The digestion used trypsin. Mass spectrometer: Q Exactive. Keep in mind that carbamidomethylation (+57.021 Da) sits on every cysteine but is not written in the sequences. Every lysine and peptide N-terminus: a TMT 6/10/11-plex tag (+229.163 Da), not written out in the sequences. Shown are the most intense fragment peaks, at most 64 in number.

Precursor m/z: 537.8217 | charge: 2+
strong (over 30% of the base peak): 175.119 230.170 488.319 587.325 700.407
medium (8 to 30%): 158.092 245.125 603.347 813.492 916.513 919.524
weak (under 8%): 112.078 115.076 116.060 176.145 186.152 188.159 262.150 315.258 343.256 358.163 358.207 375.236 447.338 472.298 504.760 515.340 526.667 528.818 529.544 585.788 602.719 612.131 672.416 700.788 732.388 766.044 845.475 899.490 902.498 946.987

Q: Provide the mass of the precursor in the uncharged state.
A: In daltons, 1073.629, from (m/z − 1.00728) × 2.

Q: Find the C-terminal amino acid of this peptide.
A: Arginine, symbol R.

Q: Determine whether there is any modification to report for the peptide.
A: No.

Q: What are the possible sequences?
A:
  LEDILSR	secure, 98%

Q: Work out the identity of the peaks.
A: 158.092 is y1-NH3 | 175.119 is y1 | 230.170 is tag ion | 245.125 is y2-NH3 | 262.150 is y2 | 315.258 is a1 | 343.256 is b1 | 358.163 is EDI internal | 358.207 is y3-NH3 | 375.236 is y3 | 472.298 is b2 | 488.319 is y4 | 528.818 is precursor-H2O 2+ | 587.325 is b3 | 603.347 is y5 | 672.416 is a4 | 700.407 is b4 | 732.388 is y6 | 813.492 is b5

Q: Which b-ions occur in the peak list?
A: b1, b2, b3, b4 and b5.

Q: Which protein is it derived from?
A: E3 ubiquitin-protein ligase HECTD1 (HECTD1, Q9ULT8), residues 1114 to 1120; it is shared, with other genes numbering 1.